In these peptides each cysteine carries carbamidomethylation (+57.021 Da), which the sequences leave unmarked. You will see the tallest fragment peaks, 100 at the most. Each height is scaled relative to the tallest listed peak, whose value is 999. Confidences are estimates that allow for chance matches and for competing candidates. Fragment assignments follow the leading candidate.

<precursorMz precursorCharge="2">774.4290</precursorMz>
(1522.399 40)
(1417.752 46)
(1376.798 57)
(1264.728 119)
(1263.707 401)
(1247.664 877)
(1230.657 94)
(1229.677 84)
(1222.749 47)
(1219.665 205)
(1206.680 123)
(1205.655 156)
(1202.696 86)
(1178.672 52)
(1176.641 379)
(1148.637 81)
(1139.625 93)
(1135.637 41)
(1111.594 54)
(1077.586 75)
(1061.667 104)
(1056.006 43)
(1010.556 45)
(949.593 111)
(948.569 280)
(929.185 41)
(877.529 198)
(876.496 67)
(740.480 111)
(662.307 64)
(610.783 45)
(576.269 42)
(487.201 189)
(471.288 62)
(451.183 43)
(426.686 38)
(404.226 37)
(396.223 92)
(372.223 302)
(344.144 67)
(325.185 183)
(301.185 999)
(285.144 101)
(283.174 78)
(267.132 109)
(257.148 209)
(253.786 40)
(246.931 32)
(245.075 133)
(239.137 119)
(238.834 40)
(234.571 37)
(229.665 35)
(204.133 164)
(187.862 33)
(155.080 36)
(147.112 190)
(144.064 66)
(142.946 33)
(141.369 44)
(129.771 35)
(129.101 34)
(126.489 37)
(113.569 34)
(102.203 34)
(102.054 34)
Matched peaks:
147.112: y1 +K
204.133: y2 +G
301.185: y3 +P
372.223: y4 +A
471.288: y5 +V
740.480: y7 +RI
877.529: y8 +H
948.569: y9 +A
1061.667: y10 +I
1263.707: y12 +SD
1376.798: y13 +L
285.144: b2 +[+42.0106]-EL
487.201: b4 +SD
1176.641: b10
1247.664: b11 +A
129.101: y1-H2O
283.174: y3-H2O
267.132: b2-H2O
1229.677: b11-H2O
1230.657: b11-NH3
144.064: a1
257.148: a2
1148.637: a10
1219.665: a11
155.080: internal-PG
325.185: internal-VAPG
102.054: imm. E
Proposed peptide: [+42.0106]-ELSDIAHRIVAPGK
ID confidence: very strong
Modifications: acetylation on the N-terminus
Theoretical neutral mass: 1546.8467 Da
Intensity explained: 71%
Bonds covered: 11 of 13
From protein: Fructose-bisphosphate aldolase A (ALDOA, P04075)
Species: Homo sapiens
Order taken from the database: S3-D4, R8-I9

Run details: The sample comes from Homo sapiens. Proteins were subjected to digestion with trypsin. Precursors were fragmented using HCD.